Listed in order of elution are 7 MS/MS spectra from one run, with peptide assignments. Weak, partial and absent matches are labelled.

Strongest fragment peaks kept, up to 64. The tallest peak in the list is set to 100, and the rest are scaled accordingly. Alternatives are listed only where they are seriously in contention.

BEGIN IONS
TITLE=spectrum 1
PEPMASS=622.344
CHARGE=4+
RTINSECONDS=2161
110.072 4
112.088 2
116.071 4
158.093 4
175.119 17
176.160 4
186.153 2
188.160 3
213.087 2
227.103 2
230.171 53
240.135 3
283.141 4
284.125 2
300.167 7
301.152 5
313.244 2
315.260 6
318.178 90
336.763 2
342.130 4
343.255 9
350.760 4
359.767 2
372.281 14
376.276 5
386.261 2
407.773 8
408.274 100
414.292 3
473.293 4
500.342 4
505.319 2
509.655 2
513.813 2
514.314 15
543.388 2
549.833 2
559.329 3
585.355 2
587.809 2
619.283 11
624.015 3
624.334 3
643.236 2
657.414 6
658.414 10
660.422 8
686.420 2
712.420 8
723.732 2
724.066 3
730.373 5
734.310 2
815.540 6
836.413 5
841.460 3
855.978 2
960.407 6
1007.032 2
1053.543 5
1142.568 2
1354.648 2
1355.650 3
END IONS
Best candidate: (+229.16)-IK(+229.16)DPDAAK(+229.16)PEDWDE(+14.02)R
Reliability: very likely, 90%
Close rivals: none close
Source protein: Calreticulin (Calr, P14211); Species: Mus musculus; Residues the ladder does not order: P4-D5, P9-E10, W12-D13
Peak labels: b3^2 408.274 | y2 318.178 | whole tag 230.171 | y1 175.119 | b5^2 514.314 | y4 619.283 | b1 343.255 | int. PDAAK(+229.16) 712.420 | y2-H2O 300.167 | b3 815.540 | y7 960.407 | a1 315.260 | y2-NH3 301.152 | y12^2 836.413 | y10^2 730.373 | int. AAK(+229.16) 500.342 | b2^2 350.760 | y1-NH3 158.093 | int. K(+229.16)D 473.293 | int. PED 342.130 | b13^3 13C 724.066 | b7^2 585.355 | int. DP 213.087 | int. PDA 284.125 | int. PEDWD 643.236 | b13^3 723.732 | b8^3 509.655 | int. PE 227.103 | y5 734.310 | imm. R-NH3 112.088 | b6^2 549.833

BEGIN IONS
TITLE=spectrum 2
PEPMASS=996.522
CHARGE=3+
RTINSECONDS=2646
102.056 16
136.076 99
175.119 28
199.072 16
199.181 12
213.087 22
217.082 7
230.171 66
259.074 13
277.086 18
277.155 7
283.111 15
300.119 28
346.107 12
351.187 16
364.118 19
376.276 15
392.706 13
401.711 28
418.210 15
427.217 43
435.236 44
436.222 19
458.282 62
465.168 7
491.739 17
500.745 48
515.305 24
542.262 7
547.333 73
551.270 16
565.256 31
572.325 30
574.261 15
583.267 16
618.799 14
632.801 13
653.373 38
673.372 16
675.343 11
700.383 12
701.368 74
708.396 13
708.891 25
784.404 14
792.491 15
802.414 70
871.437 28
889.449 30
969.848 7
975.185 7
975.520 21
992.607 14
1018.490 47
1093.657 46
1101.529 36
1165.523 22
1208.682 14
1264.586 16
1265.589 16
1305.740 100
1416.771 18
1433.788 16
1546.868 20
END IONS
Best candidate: (+229.16)-K(+100.02)GGETSEM(+15.99)YLIQPDTSIK(+229.16)PYR
Reliability: very likely, 90%
Close rivals: none close
Source protein: Fibrinogen beta chain (Fgb, Q8K0E8); Species: Mus musculus; Residues the ladder does not order: Y9-L10, S16-I17, P19-Y20
Peak labels: y9 1305.740 | imm. Y 136.076 | b4 701.368 | y7^2 547.333 | b5 802.414 | whole tag 230.171 | b1 458.282 | b7-H2O^2 500.745 | b7 1018.490 | y7 1093.657 | y3 435.236 | y9^2 653.373 | b8-CH4SO 1101.529 | b3 572.325 | b6 889.449 | y1 175.119 | b6-H2O 871.437 | b5^2 401.711 | y10-NH3^2 708.891 | b2 515.305 | int. PD 213.087 | b8 1165.523 | precursor-CH4SO^3 13C 975.520 | y11 1546.868 | b6-H2O^2 436.222 | int. SEM(+15.99) 364.118 | y10-NH3 1416.771 | int. EM(+15.99) 277.086 | b9-CH4SO 13C 1265.589 | imm. E 102.056 | b9-CH4SO 1264.586 | b4^2 351.187 | b8^2 583.267 | y10 1433.788 | a4 673.372 | int. SE-H2O 199.072 | b8-H2O^2 574.261 | y4 792.491 | y3-NH3 418.210 | y8 1208.682 | b5-H2O 784.404 | y6 992.607 | int. EM(+15.99)-H2O 259.074 | y10-H2O^2 708.396 | b5-H2O^2 392.706 | int. SEM(+15.99)-H2O 346.107 | precursor-CH4SO^3 975.185 | int. TSEM(+15.99) 465.168 | int. YL 277.155 | int. SE 217.082

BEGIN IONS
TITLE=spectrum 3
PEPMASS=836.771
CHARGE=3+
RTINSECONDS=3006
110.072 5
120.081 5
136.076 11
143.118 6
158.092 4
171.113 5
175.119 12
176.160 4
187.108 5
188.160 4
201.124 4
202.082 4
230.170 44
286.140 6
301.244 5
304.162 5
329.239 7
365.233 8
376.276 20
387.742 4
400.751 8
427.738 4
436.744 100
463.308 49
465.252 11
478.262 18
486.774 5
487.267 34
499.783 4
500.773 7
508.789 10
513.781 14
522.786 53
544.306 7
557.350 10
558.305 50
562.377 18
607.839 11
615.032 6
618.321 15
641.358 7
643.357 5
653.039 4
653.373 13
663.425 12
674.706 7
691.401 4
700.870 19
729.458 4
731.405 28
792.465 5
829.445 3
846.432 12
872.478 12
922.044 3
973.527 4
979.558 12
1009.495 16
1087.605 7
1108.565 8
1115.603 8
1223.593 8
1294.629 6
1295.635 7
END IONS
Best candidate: no confident match

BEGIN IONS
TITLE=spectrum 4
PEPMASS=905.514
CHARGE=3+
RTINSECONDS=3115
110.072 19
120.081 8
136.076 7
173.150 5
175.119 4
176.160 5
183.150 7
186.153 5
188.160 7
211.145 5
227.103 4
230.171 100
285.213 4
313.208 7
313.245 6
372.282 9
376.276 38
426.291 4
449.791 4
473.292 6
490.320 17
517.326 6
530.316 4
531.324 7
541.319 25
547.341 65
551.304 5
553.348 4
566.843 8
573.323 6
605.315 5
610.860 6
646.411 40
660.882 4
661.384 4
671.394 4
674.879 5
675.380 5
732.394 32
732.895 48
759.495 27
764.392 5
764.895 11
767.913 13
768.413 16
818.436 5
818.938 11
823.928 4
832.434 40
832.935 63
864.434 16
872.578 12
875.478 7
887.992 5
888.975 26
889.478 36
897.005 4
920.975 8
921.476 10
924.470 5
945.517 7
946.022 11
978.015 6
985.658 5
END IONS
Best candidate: (+229.16)-M(+15.99)IDK(+229.16)YASEDAELLLVGNK(+229.16) with an M+2 precursor
Reliability: near certain, 99%
Close rivals: none close
Source protein: Ras-related protein Rab-12 (Rab12, P35283); Species: Mus musculus; Residues the ladder does not order: M1-D3, K4-D9, A10-E11
Peak labels: whole tag 230.171 | y3 547.341 | y4 646.411 | y1 376.276 | y5 759.495 | b3-CH4SO 541.319 | y2 490.320 | b11^2 864.434 | y6 872.578 | b9^2 13C 764.895 | b12^2 13C 921.476 | b12^2 920.975 | imm. Y 136.076 | y2-NH3 473.292 | b3 605.315 | b9^2 764.392 | y7 985.658 | y3-NH3 530.316 | b2-CH4SO 426.291

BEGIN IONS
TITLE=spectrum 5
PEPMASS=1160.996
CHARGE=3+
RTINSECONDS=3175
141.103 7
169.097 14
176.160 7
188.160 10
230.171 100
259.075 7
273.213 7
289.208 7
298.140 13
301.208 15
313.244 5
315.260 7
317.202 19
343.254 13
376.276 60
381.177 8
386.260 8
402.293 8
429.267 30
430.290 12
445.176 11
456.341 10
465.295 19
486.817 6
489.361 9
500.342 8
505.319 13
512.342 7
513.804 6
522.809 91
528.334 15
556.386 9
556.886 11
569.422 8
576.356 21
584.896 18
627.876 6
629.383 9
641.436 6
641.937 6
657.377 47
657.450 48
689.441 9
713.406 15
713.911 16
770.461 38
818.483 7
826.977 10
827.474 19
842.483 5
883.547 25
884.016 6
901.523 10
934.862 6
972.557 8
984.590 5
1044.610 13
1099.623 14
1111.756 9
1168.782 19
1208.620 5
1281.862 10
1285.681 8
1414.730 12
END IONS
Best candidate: (+229.16)-AQVEIITDGEEPAEM(+15.99)IQVLGPK(+229.16)PALK(+229.16) with an M+1 precursor
Reliability: very likely, 85%
Close rivals: (+229.16)-AQVEIITDGEEP(+15.99)AEMIQVLGPK(+229.16)PALK(+229.16) with an M+1 precursor, long shot, 10%
Source protein: Macrophage-capping protein (Capg, P24452); Species: Mus musculus; Residues the ladder does not order: G9-E10, P12-V18, P21-K22, P23-A24
Peak labels under the best match: whole tag 230.171 | y1 376.276 | y4 657.450 | b4 657.377 | b5 770.461 | b2 429.267 | b6 883.547 | y7 1168.782 | y7^2 584.896 | b3 528.334 | b1 301.208 | b8 1099.623 | int. PA 169.097 | int. EPA 298.140 | b11 1414.730 | y6^2 13C 556.886 | int. PAEM(+15.99) 445.176 | y8 1281.862 | y6 1111.756 | y6^2 556.386 | y2 489.361 | a4 629.383 | a3 500.342 | b10 1285.681 | int. PA-CO 141.103 | int. GPK(+229.16) 512.342 | a1 273.213 | y8^2 13C 641.937 | y8^2 641.436 | b7 984.590

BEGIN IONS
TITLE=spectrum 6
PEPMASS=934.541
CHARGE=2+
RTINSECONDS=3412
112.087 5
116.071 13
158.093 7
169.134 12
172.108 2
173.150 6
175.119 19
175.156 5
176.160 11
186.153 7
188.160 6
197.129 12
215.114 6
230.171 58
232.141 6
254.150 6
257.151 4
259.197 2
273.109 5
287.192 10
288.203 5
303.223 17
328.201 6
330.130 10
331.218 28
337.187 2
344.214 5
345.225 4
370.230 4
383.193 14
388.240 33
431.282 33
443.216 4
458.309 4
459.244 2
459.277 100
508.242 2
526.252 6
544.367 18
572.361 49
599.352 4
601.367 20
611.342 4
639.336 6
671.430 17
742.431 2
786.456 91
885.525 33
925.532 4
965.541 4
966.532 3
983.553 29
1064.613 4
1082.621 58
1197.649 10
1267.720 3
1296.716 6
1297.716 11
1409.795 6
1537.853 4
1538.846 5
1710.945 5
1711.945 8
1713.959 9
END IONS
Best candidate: (+229.16)-TGAIVDVPVGEE(+14.02)LLGR
Reliability: very likely, 90%
Close rivals: none close
Source protein: ATP synthase F(1) complex subunit alpha, mitochondrial (Atp5f1a, Q03265); Species: Mus musculus; Residues the ladder does not order: P8-E11
Peak labels: b3 459.277 | b6 786.456 | y10 1082.621 | whole tag 230.171 | b4 572.361 | b2 388.240 | a3 431.282 | b7 885.525 | y9 983.553 | b1 331.218 | y5 601.367 | y1 175.119 | a4 544.367 | a1 303.223 | b5 671.430 | int. PVGE 383.193 | int. VP-CO 169.134 | int. VP 197.129 | y11 1197.649 | int. GEE(+14.02) 330.130 | y1-NH3 158.093 | y3-NH3 328.201 | y2 232.141 | int. PVG 254.150 | y2-NH3 215.114 | y13 1409.795 | y12 1296.716 | int. PVGEE(+14.02)L 639.336 | int. PVGEE(+14.02) 526.252 | imm. R-NH3 112.087 | y15 13C 1538.846 | int. EE(+14.02) 273.109 | y15 1537.853 | int. GEE(+14.02)L 443.216 | y3 345.225 | precursor-H2O^2 925.532 | int. E(+14.02)L 257.151 | y4 458.309 | y9-H2O 965.541 | b2-H2O 370.230 | y10-H2O 1064.613 | y9-NH3 966.532 | b11 1267.720

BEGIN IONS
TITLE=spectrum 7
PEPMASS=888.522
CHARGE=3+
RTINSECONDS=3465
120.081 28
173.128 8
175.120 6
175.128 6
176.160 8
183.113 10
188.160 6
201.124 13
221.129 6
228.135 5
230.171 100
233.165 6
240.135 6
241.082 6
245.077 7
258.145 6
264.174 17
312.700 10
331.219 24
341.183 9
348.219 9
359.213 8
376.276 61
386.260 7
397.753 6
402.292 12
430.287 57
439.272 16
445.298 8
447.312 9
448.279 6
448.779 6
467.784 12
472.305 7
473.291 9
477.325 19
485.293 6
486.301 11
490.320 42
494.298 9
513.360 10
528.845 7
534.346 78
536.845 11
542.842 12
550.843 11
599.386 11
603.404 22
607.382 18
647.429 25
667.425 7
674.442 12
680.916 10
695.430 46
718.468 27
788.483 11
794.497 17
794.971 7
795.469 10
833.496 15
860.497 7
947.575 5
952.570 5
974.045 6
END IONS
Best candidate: (+229.16)-EK(+229.16)AP(+15.99)SIIFIDELDAIGTK(+229.16)
Reliability: likely, 65%
Close rivals: something unlisted, long shot, 35%
Peak labels: whole tag 230.171 | y3 534.346 | y1 376.276 | imm. F 120.081 | y5 718.468 | y4 647.429 | a1 331.219 | y2 477.325 | b7^2 607.382 | y6 833.496 | b6^2 550.843 | b10^2 13C 795.469 | b8^2 680.916 | b5^2 494.298 | b1 359.213 | b10^2 794.971 | b5-H2O^2 485.293

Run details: Sample species: Mus musculus. Experimental condition: strain: C57BL/6 background; material: tibialis anterior muscle; health: mixed: healthy and Duchenne muscular dystrophy models; time: 80 weeks of age; multiplexed genotypes: wild type, mdx, mdx52 (3 mice each); fraction: IEF fraction 40. For digestion, trypsin was used. MS/MS on Q Exactive, fragmentation by HCD.